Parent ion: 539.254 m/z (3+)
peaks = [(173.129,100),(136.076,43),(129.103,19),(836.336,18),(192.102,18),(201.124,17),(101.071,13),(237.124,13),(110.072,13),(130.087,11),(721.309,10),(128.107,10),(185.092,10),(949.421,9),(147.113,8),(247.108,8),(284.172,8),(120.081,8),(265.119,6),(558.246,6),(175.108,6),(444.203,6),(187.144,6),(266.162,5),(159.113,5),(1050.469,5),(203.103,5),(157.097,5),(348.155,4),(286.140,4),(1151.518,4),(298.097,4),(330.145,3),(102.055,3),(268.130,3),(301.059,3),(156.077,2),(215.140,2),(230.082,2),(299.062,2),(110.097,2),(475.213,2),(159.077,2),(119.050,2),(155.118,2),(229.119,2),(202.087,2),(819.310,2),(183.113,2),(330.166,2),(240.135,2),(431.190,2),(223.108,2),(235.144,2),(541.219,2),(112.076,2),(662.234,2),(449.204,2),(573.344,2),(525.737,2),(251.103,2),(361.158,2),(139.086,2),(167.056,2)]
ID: TVYTTTLDYNC[Carbamidomethyl]HK (almost certain, 99%)
Modifications: carbamidomethylation on C11 | Cleavages seen: 10 of 12 | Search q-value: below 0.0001 | From protein: Refilin-B (Rflnb, Q5SVD0) | Position in protein: 178-190 | Organism: Mus musculus | Observed mass: 1614.740 Da
Explained peaks: 147.113 -> y1, 284.172 -> y2, 444.203 -> y3, 558.246 -> y4, 721.309 -> y5, 361.158 -> y5++, 836.336 -> y6, 949.421 -> y7, 475.213 -> y7++, 1050.469 -> y8, 525.737 -> y8++, 1151.518 -> y9, 201.124 -> b2, 129.103 -> y1-H2O, 130.087 -> y1-NH3, 266.162 -> y2-H2O, 541.219 -> y4-NH3, 819.310 -> y6-NH3, 183.113 -> b2-H2O, 173.129 -> a2, 175.108 -> internal-TT-CO, 185.092 -> internal-TT-H2O, 187.144 -> internal-TL-CO, 203.103 -> internal-TT, 215.140 -> internal-TL, 229.119 -> internal-LD, 237.124 -> internal-YT-CO, 247.108 -> internal-YT-H2O, 265.119 -> internal-YT, 298.097 -> internal-C[Carbamidomethyl]H, 330.166 -> internal-TLD, 110.072 -> imm. H, 136.076 -> imm. Y

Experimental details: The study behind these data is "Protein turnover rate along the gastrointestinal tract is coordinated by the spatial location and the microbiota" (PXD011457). The analysed material came from Mus musculus. The protease used was trypsin. Fragmentation was carried out by HCD.